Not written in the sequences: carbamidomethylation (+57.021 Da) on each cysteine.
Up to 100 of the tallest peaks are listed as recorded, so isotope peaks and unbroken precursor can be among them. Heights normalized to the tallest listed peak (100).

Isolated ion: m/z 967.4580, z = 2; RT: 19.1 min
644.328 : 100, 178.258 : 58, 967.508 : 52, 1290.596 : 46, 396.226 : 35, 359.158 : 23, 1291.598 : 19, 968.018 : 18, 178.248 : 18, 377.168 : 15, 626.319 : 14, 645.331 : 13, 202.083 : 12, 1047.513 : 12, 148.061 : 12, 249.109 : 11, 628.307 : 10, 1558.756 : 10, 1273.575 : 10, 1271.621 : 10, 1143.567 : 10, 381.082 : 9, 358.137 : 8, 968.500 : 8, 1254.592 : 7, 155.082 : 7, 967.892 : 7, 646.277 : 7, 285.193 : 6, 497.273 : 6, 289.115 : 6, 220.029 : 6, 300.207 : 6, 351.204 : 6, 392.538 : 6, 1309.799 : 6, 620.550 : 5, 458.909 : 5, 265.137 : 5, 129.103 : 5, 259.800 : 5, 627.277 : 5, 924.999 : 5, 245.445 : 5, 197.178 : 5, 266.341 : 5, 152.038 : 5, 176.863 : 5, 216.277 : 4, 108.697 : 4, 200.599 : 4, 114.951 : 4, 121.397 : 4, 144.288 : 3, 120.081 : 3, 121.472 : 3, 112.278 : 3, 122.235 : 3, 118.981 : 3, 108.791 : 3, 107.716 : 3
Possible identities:
1. SNSSSTVQKQNEPGLQTE [confident]
Monoisotopic mass: 1932.9025 Da
Intensity explained: 54%
Bonds covered: 9 of 17
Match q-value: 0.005
Protein's organism: Homo sapiens
Stretches of unproven order: S1-N2, S4-V7, K9-Q10, N11-E12, P13-L15
Identified fragments: 148.061 = y1 +E; 249.109 = y2 +T; 377.168 = y3 +Q; 644.328 = y6 +PGL; 1143.567 = y10; 1271.621 = y11 +Q; 202.083 = b2 +SN; 289.115 = b3 +S; 1047.513 = b10; 1290.596 = b12 +NE; 359.158 = y3-H2O; 626.319 = y6-H2O; 1254.592 = y11-NH3; 358.137 = b4-H2O; 646.277 = b7-NH3; 1273.575 = b12-NH3; 155.082 = int PG; 396.226 = int PGLQ; 497.273 = int PGLQT; 645.331 = y6 isotope; 1291.598 = b12 isotope

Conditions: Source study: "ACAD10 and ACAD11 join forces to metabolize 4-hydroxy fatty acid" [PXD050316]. The biological material was derived from Homo sapiens. Sample details: material: cell lysate affinity pull-down; extract: anti-HA pull-down. Cleaved with Glu-C. The spectra come from Orbitrap Fusion Lumos, and fragmentation was by HCD.